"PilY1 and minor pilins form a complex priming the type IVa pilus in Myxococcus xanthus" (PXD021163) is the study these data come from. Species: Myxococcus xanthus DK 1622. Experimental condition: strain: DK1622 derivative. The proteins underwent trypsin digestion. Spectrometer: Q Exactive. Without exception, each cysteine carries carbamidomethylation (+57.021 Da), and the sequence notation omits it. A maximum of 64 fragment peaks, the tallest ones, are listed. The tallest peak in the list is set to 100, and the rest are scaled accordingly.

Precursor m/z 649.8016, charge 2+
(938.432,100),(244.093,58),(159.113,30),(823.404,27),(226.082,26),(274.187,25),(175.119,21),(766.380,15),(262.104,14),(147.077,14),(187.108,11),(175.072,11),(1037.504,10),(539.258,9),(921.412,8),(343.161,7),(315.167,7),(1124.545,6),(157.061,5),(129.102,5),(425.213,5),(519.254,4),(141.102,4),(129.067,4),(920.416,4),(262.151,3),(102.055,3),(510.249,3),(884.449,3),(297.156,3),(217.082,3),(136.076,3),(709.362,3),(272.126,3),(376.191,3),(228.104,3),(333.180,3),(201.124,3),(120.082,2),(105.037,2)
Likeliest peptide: SSSVDGGGLNYSR
Confidence: near certain
Calculated monoisotopic mass: 1297.5899 Da; Error: -0.9 ppm; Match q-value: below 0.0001; From protein: Uncharacterized protein (MXAN_1916, Q1DB13); Neutral mass: 1297.589 Da
Assigned peaks:
m/z 938.43: y9
m/z 244.09: b3-H2O
m/z 159.11: int. SV-CO
m/z 823.40: y8
m/z 175.12: y1
m/z 766.38: y7
m/z 262.10: b3
m/z 147.08: a2
m/z 187.11: int. SV
m/z 175.07: b2
m/z 1037.50: y10
m/z 539.26: y4
m/z 921.41: y9-NH3
m/z 343.16: b4-H2O
m/z 157.06: b2-H2O
m/z 425.21: y3
m/z 519.25: y10(2+)
m/z 920.42: y9-H2O
m/z 262.15: y2
m/z 510.25: y10-H2O(2+)
m/z 136.08: imm. Y
m/z 709.36: y6
m/z 272.13: int. VDG